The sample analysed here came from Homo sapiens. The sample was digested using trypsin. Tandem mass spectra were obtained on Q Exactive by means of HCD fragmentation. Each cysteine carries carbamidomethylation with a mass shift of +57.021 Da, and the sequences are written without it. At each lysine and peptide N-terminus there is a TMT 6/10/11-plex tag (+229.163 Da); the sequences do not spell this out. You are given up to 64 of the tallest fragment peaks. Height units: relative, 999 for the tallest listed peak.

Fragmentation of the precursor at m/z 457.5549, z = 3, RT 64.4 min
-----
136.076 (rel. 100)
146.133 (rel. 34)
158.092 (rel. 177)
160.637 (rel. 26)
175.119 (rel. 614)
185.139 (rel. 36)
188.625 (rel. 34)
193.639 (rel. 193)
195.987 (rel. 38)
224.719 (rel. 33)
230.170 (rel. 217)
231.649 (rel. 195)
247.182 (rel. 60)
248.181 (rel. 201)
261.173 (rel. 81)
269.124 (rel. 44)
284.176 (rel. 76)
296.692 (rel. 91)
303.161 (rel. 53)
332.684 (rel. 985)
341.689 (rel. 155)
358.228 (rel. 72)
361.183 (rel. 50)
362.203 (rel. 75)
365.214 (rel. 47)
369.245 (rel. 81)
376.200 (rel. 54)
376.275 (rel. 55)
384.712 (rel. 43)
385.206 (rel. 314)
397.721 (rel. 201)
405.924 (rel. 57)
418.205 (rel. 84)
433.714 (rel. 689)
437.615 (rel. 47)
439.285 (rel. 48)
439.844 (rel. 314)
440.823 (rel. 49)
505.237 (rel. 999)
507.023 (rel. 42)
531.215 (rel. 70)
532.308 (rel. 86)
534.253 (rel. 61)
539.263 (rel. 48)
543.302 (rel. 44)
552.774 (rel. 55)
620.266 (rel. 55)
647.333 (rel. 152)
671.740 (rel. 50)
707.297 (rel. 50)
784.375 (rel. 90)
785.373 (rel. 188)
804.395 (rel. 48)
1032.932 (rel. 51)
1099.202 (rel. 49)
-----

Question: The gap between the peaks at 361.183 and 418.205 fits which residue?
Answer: Gap: 57.022 | Match: glycine (G) | Residue mass: 57.021

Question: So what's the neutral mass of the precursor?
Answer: M = (m/z − 1.00728) × 3 = 1369.643 Da.

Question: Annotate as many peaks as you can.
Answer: {"y1": 175.119, "y3": 361.183, "y4": 418.205, "y5": 505.237, "y6": 620.266, "y7": 707.297, "b1++": 193.639, "b3++": 332.684, "b4++": 376.200, "b5++": 433.714, "b8++": 534.253, "y1-NH3": 158.092, "b2-NH3": 532.308, "b3-NH3": 647.333, "immonium Y": 136.076, "tag ion": 230.170}

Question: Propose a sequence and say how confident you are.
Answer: RYDSN(deam)SGGER, 0.99